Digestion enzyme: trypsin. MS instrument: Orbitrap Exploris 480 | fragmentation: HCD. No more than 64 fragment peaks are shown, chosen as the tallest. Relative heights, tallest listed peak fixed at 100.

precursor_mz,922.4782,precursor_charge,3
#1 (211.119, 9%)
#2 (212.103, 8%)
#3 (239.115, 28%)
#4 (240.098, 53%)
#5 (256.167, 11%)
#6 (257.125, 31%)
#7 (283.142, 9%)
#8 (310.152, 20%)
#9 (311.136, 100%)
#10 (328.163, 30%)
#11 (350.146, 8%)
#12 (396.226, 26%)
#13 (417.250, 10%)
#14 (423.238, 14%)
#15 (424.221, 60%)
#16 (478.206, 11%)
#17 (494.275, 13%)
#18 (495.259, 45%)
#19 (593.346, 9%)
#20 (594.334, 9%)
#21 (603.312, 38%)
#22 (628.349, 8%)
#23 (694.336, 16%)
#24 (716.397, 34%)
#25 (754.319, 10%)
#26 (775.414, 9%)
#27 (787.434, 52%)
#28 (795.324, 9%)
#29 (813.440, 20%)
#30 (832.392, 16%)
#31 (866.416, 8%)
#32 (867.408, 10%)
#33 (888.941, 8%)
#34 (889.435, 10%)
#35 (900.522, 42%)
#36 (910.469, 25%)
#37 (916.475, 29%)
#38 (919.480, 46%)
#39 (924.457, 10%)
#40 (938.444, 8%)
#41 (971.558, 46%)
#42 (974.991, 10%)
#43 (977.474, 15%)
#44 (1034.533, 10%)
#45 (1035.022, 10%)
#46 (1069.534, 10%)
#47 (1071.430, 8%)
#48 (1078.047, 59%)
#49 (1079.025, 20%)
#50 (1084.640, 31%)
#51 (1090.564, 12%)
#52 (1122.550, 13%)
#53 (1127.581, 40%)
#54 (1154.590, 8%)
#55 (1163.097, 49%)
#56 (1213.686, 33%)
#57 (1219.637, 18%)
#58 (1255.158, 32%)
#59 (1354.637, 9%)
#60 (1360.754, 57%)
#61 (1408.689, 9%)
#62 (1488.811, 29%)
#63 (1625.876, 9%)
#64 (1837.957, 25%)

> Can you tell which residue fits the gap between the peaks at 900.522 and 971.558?
Observed difference: 71.036. Matching residue: alanine (A). Residue mass: 71.037.

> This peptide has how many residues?
Length: 25 residues.

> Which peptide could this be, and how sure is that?
QQALAVSTEPDHQFELALALGELER
Match confidence: 0.99

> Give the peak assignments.
311.136 is b3-17; 424.221 is b4-17; 1078.047 is y19^2+; 1360.754 is y12; 240.098 is b2-17; 787.434 is y7; 1163.097 is y21^2+; 971.558 is y9; 919.480 is y16^2+; 495.259 is b5-17; 900.522 is y8; 1127.581 is y20^2+; 603.312 is y5; 716.397 is y6; 1213.686 is y11; 1255.158 is y23^2+; 257.125 is b2; 1084.640 is y10; 328.163 is b3; 916.475 is parent-18^3+; 1488.811 is y13; 239.115 is b2-18; 910.469 is b9-18; 1837.957 is y16; 813.440 is y14^2+; 310.152 is b3-18; 1219.637 is y22^2+; 694.336 is b13-18^2+; 832.392 is b15-18^2+; 423.238 is b4-18; 494.275 is b5-18; 1122.550 is b11-18; 478.206 is int(PDHQ); 256.167 is int(ALA); 924.457 is b17-18^2+; 1034.533 is y18^2+; 1069.534 is y19-17^2+; 889.435 is b16-17^2+; 754.319 is int(PDHQFE); 417.250 is y3; 974.991 is y17-18^2+; 1625.876 is y14; 593.346 is b6-18; 594.334 is b6-17; 350.146 is int(PDH); 1154.590 is y21-17^2+; 888.941 is b16-18^2+

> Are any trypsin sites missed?
There are none.

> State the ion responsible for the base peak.
mz=311.136; ion=b3-17; description=the first 3 residues (QQA), charge 1+ after loss of ammonia

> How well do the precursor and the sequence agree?
By calculation the m/z is 922.4750, which means an error of +3.5 ppm.

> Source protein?
Coatomer subunit beta' (100379187, A0A8R2C5D3), residues 640 to 664 (shared; other genes: 1).